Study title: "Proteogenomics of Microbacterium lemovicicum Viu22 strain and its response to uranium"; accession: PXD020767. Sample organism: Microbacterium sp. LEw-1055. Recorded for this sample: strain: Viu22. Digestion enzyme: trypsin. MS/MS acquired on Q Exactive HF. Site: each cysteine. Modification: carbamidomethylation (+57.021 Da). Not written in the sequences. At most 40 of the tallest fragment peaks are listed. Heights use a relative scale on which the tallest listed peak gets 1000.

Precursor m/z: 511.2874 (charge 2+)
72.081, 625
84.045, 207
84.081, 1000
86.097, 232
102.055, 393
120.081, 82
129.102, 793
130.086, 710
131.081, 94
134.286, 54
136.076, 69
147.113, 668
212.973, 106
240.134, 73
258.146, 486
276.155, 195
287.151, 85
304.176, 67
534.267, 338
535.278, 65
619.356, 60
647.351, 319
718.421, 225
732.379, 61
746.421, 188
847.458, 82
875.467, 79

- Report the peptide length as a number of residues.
  Residue count: 8.

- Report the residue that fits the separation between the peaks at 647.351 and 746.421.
  The observed gap, 99.070, agrees with the residue mass of valine (V), 99.068.

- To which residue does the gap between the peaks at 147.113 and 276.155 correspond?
  That is a gap of 129.042, so it matches glutamate (E) (residue mass 129.043).

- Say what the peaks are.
  147.113 y1+; 276.155 y2+; 304.176 b2+; 534.267 b4+; 647.351 b5+; 746.421 b6+; 875.467 b7+; 129.102 y1-H2O+; 130.086 y1-NH3+; 258.146 y2-H2O+; 287.151 b2-NH3+; 619.356 a5+; 718.421 a6+; 72.081 immonium V; 84.045 immonium E-H2O; 84.081 immonium K-NH3; 86.097 immonium L/I; 102.055 immonium E; 120.081 immonium F

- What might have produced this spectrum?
  FRTELVEK - confident, 99%

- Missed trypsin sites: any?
  Missed after R2; count 1.

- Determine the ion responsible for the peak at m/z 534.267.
  Ion: b4+. m/z: 534.267. Corresponds to the first 4 residues (FRTE), charge 1+.